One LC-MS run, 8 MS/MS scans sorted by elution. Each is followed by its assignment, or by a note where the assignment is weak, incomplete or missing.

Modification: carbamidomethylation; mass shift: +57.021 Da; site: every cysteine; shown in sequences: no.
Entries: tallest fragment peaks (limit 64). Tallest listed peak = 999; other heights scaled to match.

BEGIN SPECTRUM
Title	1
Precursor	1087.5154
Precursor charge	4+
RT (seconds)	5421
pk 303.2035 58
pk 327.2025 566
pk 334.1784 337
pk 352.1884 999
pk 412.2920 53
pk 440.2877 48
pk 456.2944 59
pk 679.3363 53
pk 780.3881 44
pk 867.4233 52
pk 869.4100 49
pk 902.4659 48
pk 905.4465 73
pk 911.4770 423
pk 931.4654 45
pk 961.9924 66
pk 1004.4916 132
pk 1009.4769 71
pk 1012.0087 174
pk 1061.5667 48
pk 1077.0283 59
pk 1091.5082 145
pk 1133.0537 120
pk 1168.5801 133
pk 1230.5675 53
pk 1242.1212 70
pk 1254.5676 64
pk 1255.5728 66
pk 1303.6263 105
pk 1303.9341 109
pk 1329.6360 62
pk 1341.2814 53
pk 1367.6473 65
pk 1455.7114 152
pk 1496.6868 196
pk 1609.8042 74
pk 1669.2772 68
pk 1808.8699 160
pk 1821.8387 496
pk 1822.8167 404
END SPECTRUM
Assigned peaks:
m/z 303.2035: y3+ +VGK
m/z 780.3881: y7+
m/z 867.4233: y8+ +S
m/z 1004.4916: y9+ +H
m/z 1091.5082: y10+ +S
m/z 1254.5676: y11+ +Y
m/z 1367.6473: y12+ +L
m/z 1496.6868: y13+ +E
m/z 1609.8042: y14+ +I
m/z 869.4100: y15++ +Q
m/z 1808.8699: y16+ +A
m/z 1012.0087: y18++ +TI
m/z 1133.0537: y20++ +NQ
m/z 1168.5801: y21++ +A
m/z 1242.1212: y22++ +F
m/z 1669.2772: y30++
m/z 1230.5675: y34+++
m/z 327.2025: b3+ +LVN
m/z 440.2877: b4+ +L
m/z 1009.4769: b10+
m/z 1455.7114: b14+
m/z 412.2920: a4+
m/z 1255.5728: y11+ iso1
Possible identities:
1. LVNLGCGTGHPSYVM(+15.99)SSSFANQTIAQIELYSHSANYEVGK as its M+1 isotope (confidence 95%)
Bond coverage: 20 of 39

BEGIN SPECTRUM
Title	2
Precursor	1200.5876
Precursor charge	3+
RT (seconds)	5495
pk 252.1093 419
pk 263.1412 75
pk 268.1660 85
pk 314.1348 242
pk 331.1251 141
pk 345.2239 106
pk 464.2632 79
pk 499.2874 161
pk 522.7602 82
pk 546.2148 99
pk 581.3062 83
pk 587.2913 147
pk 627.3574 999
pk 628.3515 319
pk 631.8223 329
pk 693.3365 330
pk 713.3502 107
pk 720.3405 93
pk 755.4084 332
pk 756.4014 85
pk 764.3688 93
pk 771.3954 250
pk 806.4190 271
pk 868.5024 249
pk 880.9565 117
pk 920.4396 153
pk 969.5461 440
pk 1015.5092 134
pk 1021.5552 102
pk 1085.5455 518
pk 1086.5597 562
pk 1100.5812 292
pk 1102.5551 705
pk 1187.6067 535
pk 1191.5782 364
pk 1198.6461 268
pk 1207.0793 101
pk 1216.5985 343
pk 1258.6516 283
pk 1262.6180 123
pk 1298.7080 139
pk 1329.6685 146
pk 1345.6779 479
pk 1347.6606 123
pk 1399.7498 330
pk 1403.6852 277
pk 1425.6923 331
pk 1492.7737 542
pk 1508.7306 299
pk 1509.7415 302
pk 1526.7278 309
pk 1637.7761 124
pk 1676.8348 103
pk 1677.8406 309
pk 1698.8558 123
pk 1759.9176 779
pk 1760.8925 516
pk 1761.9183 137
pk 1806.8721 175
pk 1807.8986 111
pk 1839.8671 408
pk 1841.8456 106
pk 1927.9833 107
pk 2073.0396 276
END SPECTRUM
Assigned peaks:
m/z 345.2239: y3+ +AVR
m/z 627.3574: y6+ +PAN
m/z 755.4084: y7+ +Q
m/z 868.5024: y8+ +L
m/z 969.5461: y9+ +T
m/z 1100.5812: y10+ +M
m/z 1187.6067: y11+ +S
m/z 1258.6516: y12+ +A
m/z 1345.6779: y13+ +S
m/z 1492.7737: y14+ +F
m/z 1759.9176: y17+ +PGL
m/z 2073.0396: y20+ +PTD
m/z 252.1093: b2+ +HN
m/z 464.2632: b4+ +LV
m/z 693.3365: b6+ +ND
m/z 806.4190: b7+ +I
m/z 522.7602: b9++ +HT
m/z 1191.5782: b10+ +F
m/z 1262.6180: b11+ +A
m/z 631.8223: b11++
m/z 1425.6923: b12+ +Y
m/z 713.3502: b12++
m/z 1526.7278: b13+ +T
m/z 1839.8671: b16+ +PTD
m/z 920.4396: b16++
m/z 587.2913: b10-H2O++
m/z 1508.7306: b13-H2O+
m/z 1509.7415: b13-NH3+
m/z 268.1660: int PGL
m/z 314.1348: int PTD
Possible identities:
1. HNLVNDIHTFAYTPTDPGLFSASMTLQPANAVR as its M+1 isotope (confidence 90%)
Bond coverage: 20 of 32

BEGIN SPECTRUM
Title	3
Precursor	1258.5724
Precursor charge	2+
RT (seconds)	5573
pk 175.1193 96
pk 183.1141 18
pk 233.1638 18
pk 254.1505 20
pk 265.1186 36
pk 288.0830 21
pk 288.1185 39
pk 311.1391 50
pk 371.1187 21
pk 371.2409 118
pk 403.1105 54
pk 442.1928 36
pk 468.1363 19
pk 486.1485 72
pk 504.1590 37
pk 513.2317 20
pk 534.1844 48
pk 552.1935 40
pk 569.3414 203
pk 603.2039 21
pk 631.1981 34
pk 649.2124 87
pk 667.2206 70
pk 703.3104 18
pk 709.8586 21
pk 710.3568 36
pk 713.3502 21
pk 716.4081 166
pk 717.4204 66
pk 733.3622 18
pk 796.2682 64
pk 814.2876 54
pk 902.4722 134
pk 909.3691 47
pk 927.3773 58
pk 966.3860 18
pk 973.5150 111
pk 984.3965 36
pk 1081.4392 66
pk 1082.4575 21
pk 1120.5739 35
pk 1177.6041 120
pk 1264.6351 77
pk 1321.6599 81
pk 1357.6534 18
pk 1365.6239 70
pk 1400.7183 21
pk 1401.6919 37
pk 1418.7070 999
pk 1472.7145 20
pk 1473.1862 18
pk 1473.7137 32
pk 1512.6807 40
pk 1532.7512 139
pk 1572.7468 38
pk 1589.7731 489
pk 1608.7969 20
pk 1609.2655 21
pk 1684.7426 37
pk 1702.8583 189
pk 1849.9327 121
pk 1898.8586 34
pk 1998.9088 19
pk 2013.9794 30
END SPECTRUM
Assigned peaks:
m/z 175.1193: y1+ +R
m/z 371.2409: y3+ +PV
m/z 569.3414: y5+ +PT
m/z 716.4081: y6+ +F
m/z 902.4722: y8+ +GE
m/z 973.5150: y9+ +A
m/z 1120.5739: y10+ +F
m/z 1177.6041: y11+ +G
m/z 1264.6351: y12+ +S
m/z 1321.6599: y13+ +G
m/z 1418.7070: y14+ +P
m/z 709.8586: y14++
m/z 1532.7512: y15+ +N
m/z 1589.7731: y16+ +G
m/z 1702.8583: y17+ +L
m/z 1849.9327: y18+ +F
m/z 288.0830: b3+ +DDG
m/z 403.1105: b4+ +N(+0.98)
m/z 504.1590: b5+ +T
m/z 667.2206: b6+ +Y
m/z 814.2876: b7+ +F
m/z 927.3773: b8+ +L
m/z 984.3965: b9+ +G
m/z 1401.6919: y14-NH3+
m/z 1572.7468: y16-NH3+
m/z 486.1485: b5-H2O+
m/z 649.2124: b6-H2O+
m/z 909.3691: b8-H2O+
m/z 966.3860: b9-H2O+
m/z 265.1186: int TY
m/z 311.1391: int YF
m/z 710.3568: y14++ iso1
Possible identities:
1. DDGN(+0.98)TYFLGNPGSGFAGEFPTPVR (confidence 99%)
Precursor mass error: +0.4 ppm | Bond coverage: 18 of 23

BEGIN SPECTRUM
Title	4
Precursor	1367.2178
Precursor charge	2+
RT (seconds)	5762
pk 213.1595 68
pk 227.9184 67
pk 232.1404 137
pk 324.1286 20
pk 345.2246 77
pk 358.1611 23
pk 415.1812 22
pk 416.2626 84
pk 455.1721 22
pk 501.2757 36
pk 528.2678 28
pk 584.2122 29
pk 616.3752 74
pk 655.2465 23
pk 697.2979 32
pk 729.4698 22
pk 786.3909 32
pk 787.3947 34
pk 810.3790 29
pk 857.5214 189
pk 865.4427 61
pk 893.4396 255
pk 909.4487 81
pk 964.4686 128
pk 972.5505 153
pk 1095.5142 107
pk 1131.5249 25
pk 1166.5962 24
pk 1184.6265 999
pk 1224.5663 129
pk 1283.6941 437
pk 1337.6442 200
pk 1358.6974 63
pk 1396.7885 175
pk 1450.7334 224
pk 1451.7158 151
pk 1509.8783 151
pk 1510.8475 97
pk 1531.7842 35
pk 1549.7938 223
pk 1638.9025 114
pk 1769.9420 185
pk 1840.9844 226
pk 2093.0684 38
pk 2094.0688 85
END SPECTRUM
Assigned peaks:
m/z 232.1404: y2+ +GR
m/z 345.2246: y3+ +I
m/z 416.2626: y4+ +A
m/z 616.3752: y6+ +SL
m/z 729.4698: y7+ +L
m/z 857.5214: y8+ +Q
m/z 972.5505: y9+ +D
m/z 1184.6265: y11+ +PD
m/z 1283.6941: y12+ +V
m/z 1396.7885: y13+ +I
m/z 1509.8783: y14+ +L
m/z 1638.9025: y15+ +E
m/z 1769.9420: y16+ +M
m/z 1840.9844: y17+ +A
m/z 2093.0684: y19+ +N(+0.98)H
m/z 213.1595: b2+ +VI
m/z 893.4396: b8+
m/z 964.4686: b9+ +A
m/z 1095.5142: b10+ +M
m/z 1224.5663: b11+ +E
m/z 1337.6442: b12+ +L
m/z 1450.7334: b13+ +I
m/z 1549.7938: b14+ +V
m/z 1531.7842: b14-H2O+
m/z 865.4427: a8+
m/z 1358.6974: parent-NH3++
m/z 324.1286: int AN(+0.98)H
m/z 358.1611: int IDE
m/z 455.1721: int N(+0.98)HAM
m/z 2094.0688: y19+ iso1
Possible identities:
1. VIIDEAN(+0.98)HAMELIVPDDQLSLAIGR (confidence 95%)
Precursor mass error: +5.7 ppm | Bond coverage: 16 of 24

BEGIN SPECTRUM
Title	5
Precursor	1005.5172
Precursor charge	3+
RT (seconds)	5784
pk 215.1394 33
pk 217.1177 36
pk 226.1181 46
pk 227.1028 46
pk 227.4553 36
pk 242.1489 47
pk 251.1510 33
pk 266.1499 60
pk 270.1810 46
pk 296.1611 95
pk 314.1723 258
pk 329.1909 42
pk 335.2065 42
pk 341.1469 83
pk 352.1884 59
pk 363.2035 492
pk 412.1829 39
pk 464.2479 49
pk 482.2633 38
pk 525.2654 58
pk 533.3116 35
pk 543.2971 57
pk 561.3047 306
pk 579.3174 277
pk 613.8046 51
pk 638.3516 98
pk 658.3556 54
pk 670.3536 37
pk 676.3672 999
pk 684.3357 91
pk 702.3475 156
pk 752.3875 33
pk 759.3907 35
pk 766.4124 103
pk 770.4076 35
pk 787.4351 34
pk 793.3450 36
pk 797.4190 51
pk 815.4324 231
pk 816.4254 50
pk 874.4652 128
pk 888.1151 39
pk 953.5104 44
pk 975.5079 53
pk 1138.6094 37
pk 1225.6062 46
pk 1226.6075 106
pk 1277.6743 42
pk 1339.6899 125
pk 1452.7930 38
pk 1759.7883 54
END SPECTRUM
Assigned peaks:
m/z 217.1177: y2+ +TP
m/z 314.1723: y3+ +P
m/z 482.2633: y5+ +PA
m/z 579.3174: y6+ +P
m/z 676.3672: y7+ +P
m/z 874.4652: y9+ +PT
m/z 975.5079: y10+ +T
m/z 270.1810: b3+ +VLG
m/z 702.3475: b7+
m/z 815.4324: b8+ +L
m/z 1226.6075: b12+
m/z 1339.6899: b13+ +I
m/z 1452.7930: b14+ +I
m/z 296.1611: y3-H2O+
m/z 464.2479: y5-H2O+
m/z 561.3047: y6-H2O+
m/z 658.3556: y7-H2O+
m/z 684.3357: b7-H2O+
m/z 797.4190: b8-H2O+
m/z 787.4351: a8+
m/z 226.1181: int PQ
m/z 242.1489: int IQ
m/z 266.1499: int PPA
m/z 341.1469: int PQN(+0.98)
m/z 363.2035: int PPPA
m/z 412.1829: int PQN(+0.98)A
m/z 525.2654: int PQN(+0.98)AI
m/z 638.3516: int PQN(+0.98)AII
Possible identities:
1. VLGMATELPQN(+0.98)AIIQGTSVDTPTPPPAPTP (confidence 80%)
2. VLGMATELPQ(+0.98)NAIIQGTSVDTPTPPPAPTP (confidence 5%)

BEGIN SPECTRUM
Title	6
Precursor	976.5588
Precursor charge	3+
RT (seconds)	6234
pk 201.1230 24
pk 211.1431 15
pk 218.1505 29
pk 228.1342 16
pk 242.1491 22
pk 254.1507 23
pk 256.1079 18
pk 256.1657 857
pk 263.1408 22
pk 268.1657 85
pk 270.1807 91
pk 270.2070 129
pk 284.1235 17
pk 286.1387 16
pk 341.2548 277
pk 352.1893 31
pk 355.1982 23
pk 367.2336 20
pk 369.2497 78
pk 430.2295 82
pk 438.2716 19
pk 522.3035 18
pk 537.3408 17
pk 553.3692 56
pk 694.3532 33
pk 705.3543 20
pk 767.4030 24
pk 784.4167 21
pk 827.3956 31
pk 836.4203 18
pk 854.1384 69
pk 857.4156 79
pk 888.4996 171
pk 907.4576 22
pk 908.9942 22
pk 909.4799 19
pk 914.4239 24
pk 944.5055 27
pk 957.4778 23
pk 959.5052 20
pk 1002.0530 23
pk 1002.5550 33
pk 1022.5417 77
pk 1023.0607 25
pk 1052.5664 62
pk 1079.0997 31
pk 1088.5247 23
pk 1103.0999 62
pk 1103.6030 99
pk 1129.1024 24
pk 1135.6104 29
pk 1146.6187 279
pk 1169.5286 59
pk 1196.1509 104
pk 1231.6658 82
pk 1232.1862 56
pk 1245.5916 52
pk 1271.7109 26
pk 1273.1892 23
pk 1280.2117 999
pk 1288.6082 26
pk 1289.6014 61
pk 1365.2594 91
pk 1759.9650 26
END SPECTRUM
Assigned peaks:
m/z 767.4030: y7+
m/z 888.4996: y16++
m/z 1002.0530: y18++ +NI
m/z 1052.5664: y19++ +T
m/z 1103.0999: y20++ +T
m/z 1146.6187: y21++ +S
m/z 1196.1509: y22++ +V
m/z 1231.6658: y23++ +A
m/z 1280.2117: y24++ +P
m/z 1365.2594: y26++ +GL
m/z 256.1657: b3+ +VVG
m/z 369.2497: b4+ +L
m/z 537.3408: b6+ +PA
m/z 1022.5417: b11-NH3+
m/z 341.2548: a4+
m/z 211.1431: int LP
m/z 228.1342: int NI
m/z 263.1408: int YV
m/z 268.1657: int GLP
m/z 270.1807: int VGL
m/z 286.1387: int GVE
m/z 355.1982: int PAVS
m/z 367.2336: int VGLP
m/z 430.2295: int TTNI
m/z 438.2716: int NIPI
m/z 1002.5550: y18++ iso1
m/z 1103.6030: y20++ iso1
Possible identities:
1. VVGLPAVSTTNIPIRPFLGVETAYVSAR (confidence 90%)
Precursor mass error: +9.1 ppm | Bond coverage: 11 of 27

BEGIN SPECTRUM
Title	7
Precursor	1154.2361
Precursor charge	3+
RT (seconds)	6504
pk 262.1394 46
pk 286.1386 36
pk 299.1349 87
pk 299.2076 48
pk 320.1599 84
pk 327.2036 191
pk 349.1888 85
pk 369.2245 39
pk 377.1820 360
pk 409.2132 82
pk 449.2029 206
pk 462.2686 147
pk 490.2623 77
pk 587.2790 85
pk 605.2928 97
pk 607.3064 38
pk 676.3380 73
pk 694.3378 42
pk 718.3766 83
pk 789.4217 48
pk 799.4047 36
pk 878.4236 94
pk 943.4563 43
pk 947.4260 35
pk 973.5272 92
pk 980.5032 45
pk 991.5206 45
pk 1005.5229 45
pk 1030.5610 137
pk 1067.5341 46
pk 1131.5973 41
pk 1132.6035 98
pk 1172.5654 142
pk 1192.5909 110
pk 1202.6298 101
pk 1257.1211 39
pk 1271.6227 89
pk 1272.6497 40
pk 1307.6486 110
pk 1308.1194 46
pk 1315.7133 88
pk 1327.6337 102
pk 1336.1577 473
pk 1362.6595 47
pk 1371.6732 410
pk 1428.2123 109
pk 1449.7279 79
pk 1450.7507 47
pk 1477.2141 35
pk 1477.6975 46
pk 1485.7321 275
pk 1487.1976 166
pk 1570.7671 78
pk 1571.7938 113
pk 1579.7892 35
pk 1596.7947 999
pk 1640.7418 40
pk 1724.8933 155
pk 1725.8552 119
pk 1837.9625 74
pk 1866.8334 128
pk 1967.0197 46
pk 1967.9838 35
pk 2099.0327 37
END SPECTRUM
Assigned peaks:
m/z 409.2132: y3+ +FSR
m/z 943.4563: y7+
m/z 1172.5654: y9+ +TQ
m/z 1271.6227: y10+ +V
m/z 1596.7947: y13+ +PEV
m/z 1724.8933: y14+ +K
m/z 1837.9625: y15+ +L
m/z 1967.0197: y16+ +E
m/z 1192.5909: y20++
m/z 1257.1211: y21++ +E
m/z 1307.6486: y22++ +T
m/z 1336.1577: y23++ +G
m/z 1371.6732: y24++ +A
m/z 1428.2123: y25++ +L
m/z 1485.7321: y26++ +D
m/z 1570.7671: y28++ +GI
m/z 320.1599: b3+ +GVY
m/z 377.1820: b4+ +G
m/z 490.2623: b5+ +I
m/z 605.2928: b6+ +D
m/z 718.3766: b7+ +L
m/z 789.4217: b8+ +A
m/z 1362.6595: b14+
m/z 1579.7892: y13-NH3+
m/z 1327.6337: y23-NH3++
m/z 1477.2141: y26-NH3++
m/z 587.2790: b6-H2O+
m/z 349.1888: a4+
m/z 462.2686: a5+
m/z 286.1386: int GID
m/z 449.2029: int YGID
Possible identities:
1. GVYGIDLAGTETNAMELKPEVVTQYEELFSR as its M+1 isotope (confidence 99%)
Bond coverage: 18 of 30

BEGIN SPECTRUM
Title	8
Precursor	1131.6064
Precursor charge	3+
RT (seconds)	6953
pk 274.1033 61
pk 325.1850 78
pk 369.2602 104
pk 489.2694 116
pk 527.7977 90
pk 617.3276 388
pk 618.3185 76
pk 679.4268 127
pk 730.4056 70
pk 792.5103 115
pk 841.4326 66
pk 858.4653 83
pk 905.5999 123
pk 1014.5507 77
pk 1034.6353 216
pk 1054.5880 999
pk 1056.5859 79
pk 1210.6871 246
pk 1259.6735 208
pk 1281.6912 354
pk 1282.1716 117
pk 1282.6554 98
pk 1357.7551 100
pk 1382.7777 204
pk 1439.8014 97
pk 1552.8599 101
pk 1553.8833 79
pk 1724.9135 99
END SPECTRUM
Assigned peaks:
m/z 489.2694: y5+
m/z 617.3276: y7+ +GA
m/z 730.4056: y8+ +I
m/z 858.4653: y9+ +Q
m/z 1054.5880: y11+ +PV
m/z 527.7977: y11++
m/z 1210.6871: y13+ +GV
m/z 1357.7551: y14+ +F
m/z 369.2602: b3+ +RVL
m/z 679.4268: b7+
m/z 792.5103: b8+ +L
m/z 905.5999: b9+ +L
m/z 1034.6353: b10+ +E
m/z 1382.7777: b13+ +GQY
m/z 1439.8014: b14+ +G
m/z 1552.8599: b15+ +I
m/z 1724.9135: b17+ +N(+0.98)G
m/z 841.4326: y9-NH3+
m/z 325.1850: int PVQ
Possible identities:
1. RVLPAAALLEGQYGIN(+0.98)GYFFGVPVQIGAGGVEK as its M+1 isotope (confidence 85%)
Bond coverage: 16 of 32

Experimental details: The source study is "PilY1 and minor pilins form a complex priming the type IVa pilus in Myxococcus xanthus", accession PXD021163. Sample source (organism): Myxococcus xanthus DK 1622. Recorded for this sample: strain: DK1622 derivative. Cleavage enzyme: trypsin. Mass spectrometer used: Q Exactive.